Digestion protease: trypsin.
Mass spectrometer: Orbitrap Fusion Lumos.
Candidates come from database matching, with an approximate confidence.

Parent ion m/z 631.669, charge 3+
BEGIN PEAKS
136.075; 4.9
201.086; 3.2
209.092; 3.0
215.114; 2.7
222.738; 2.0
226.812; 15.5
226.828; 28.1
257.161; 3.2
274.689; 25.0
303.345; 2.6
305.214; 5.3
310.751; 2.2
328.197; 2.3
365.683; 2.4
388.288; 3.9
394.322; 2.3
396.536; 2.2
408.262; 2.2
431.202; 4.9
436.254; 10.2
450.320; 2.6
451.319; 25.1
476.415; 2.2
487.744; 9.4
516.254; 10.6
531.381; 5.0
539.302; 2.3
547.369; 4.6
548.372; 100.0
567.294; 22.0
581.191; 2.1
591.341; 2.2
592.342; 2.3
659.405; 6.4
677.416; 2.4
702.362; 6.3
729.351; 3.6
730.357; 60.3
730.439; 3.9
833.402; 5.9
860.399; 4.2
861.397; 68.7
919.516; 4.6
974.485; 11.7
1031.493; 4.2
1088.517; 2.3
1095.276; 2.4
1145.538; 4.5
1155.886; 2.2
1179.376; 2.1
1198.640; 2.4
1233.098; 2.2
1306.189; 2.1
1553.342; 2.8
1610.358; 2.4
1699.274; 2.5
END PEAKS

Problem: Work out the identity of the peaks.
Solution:
451.319	y1 +K(+304.21)
548.372	y2 +P
274.689	y2 2+
677.416	y3 +E
919.516	y7
436.254	b1 +(+304.21)-M
567.294	b2 +M
730.357	b3 +Y
861.397	b4 +M
974.485	b5 +L
1031.493	b6 +G
1088.517	b7 +G
1145.538	b8 +G
659.405	y3-H2O
730.439	y4-H2O
408.262	a1
539.302	a2
702.362	a3
833.402	a4
201.086	internal AE
136.075	imm Y
305.214	intact tag

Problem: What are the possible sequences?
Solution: (+304.21)-MMYMLGGGAEPK(+304.21) - very high

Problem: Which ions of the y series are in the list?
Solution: y1, y2, y3 and y7.

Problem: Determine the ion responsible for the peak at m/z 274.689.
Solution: mz=274.689; ion=y2 2+; description=the last 2 residues (PK), charge 2+

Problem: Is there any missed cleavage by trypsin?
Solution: Zero.